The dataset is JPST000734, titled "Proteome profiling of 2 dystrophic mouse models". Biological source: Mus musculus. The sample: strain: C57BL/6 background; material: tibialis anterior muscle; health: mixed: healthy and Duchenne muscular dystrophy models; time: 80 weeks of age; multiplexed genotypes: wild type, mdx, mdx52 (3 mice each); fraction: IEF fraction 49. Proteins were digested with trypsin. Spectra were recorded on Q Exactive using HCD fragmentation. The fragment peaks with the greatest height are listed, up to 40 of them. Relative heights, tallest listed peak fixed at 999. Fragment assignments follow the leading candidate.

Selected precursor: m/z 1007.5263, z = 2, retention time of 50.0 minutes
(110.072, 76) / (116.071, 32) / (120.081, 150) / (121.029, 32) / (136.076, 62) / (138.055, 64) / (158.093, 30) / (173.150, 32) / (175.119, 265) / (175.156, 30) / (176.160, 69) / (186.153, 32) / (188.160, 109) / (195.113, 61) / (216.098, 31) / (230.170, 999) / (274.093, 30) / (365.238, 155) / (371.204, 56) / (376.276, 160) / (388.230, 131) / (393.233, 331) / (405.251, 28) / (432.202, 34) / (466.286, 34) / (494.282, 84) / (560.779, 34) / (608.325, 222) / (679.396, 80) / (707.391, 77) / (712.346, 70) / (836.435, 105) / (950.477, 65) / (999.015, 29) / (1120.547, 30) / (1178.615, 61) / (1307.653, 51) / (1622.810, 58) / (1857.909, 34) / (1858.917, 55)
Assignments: 175.119 y1, 388.230 y3, 1178.615 y10, 1307.653 y11, 393.233 b1, 494.282 b2, 608.325 b3, 707.391 b4, 836.435 b5, 950.477 b6, 158.093 y1-NH3, 371.204 y3-NH3, 1120.547 b8-H2O, 365.238 a1, 466.286 a2, 679.396 a4, 999.015 parent-NH3++, 216.098 int(TN), 120.081 imm. F, 136.076 imm. Y, 230.170 intact tag
Proposed sequence: (+229.16)-YTNVENTSVFLENVR - secure
Formula: C86[13C]4H141N22[15N]O29 | Monoisotopic mass: 2013.0370 Da | Error: +0.5 ppm | Intensity explained: 75% | Backbone bonds with an ion: 8 of 14 | From protein: Calcium uptake protein 3, mitochondrial (Micu3, Q9CTY5) | Species: Mus musculus | Measured neutral mass: 2013.038 Da